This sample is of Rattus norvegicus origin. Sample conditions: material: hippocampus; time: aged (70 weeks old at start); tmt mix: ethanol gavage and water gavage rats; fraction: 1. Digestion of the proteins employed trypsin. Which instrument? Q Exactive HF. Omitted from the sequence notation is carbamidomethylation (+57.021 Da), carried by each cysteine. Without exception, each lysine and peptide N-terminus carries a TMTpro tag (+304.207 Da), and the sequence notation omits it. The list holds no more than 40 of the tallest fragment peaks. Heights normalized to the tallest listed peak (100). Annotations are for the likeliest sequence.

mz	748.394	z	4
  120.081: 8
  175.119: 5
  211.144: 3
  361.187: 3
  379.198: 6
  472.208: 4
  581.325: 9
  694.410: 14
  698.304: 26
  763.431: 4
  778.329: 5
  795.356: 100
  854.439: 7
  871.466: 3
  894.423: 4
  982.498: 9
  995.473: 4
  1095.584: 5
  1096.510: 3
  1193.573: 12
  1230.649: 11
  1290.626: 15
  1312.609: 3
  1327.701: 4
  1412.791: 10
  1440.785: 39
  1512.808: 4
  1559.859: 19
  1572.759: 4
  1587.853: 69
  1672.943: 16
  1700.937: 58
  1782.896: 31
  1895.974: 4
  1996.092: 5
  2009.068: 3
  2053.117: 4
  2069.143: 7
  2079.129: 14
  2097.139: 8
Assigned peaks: no assignments
Putative IDs: no confident match